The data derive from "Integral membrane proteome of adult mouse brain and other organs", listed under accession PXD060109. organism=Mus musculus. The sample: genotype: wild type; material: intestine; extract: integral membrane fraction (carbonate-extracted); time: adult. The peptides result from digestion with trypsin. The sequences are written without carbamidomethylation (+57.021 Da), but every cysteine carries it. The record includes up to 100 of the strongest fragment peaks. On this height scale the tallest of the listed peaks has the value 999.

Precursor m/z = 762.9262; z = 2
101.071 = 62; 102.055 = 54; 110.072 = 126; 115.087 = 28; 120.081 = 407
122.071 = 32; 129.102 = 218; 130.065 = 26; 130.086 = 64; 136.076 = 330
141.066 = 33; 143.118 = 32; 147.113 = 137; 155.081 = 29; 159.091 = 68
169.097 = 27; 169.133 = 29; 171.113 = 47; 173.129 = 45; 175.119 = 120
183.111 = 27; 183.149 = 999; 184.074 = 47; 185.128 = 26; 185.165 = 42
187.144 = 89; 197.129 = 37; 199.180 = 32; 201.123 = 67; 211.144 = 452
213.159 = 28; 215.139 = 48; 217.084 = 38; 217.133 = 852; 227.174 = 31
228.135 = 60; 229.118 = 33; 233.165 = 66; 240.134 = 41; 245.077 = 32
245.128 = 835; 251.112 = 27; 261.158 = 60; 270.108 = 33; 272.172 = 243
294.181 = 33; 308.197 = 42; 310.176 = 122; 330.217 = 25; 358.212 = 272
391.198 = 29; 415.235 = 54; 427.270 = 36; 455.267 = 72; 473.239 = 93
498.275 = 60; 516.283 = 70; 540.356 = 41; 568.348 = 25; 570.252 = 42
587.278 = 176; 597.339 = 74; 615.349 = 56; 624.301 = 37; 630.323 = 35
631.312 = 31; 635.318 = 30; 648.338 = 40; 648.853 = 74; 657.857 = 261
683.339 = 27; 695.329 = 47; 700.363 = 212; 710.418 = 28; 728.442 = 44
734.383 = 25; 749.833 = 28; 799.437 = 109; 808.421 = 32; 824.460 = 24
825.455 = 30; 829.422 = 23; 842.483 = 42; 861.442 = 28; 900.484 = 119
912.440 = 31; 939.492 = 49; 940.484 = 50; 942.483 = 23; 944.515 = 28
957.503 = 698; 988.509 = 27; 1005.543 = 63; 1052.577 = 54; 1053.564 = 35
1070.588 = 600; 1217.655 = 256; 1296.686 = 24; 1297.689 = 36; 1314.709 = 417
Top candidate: PLPFLGTVLNYYK [very high, 99%]
Modifications: none; Monoisotopic mass: 1523.8388 Da; Mass error: -0.6 ppm; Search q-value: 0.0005; Measured neutral mass: 1523.838 Da; Order not fixed by the main ion series: P1-L2
Peak assignments: 147.113 = y1 +K, 310.176 = y2 +Y, 473.239 = y3 +Y, 587.278 = y4 +N, 700.363 = y5 +L, 799.437 = y6 +V, 900.484 = y7 +T, 957.503 = y8 +G, 1070.588 = y9 +L, 1217.655 = y10 +F, 1314.709 = y11 +P, 657.857 = y11^2, 211.144 = b2 +PL, 308.197 = b3 +P, 455.267 = b4 +F, 568.348 = b5 +L, 129.102 = y1-H2O, 130.086 = y1-NH3, 570.252 = y4-NH3, 683.339 = y5-NH3, 939.492 = y8-H2O, 940.484 = y8-NH3, 1052.577 = y9-H2O, 1053.564 = y9-NH3, 1297.689 = y11-NH3, 648.853 = y11-H2O^2, 183.149 = a2, 427.270 = a4, 540.356 = a5, 143.118 = int. LG-CO, 171.113 = int. LG, 173.129 = int. TV-CO, 183.111 = int. TV-H2O, 185.165 = int. VL-CO, 201.123 = int. TV, 213.159 = int. VL, 217.133 = int. PF-CO, 228.135 = int. LN, 233.165 = int. FL-CO, 245.128 = int. PF, 261.158 = int. FL, 358.212 = int. LPF, 391.198 = int. LNY, 415.235 = int. PFLG, 516.283 = int. PFLGT, 615.349 = int. PFLGTV, 120.081 = immonium F, 136.076 = immonium Y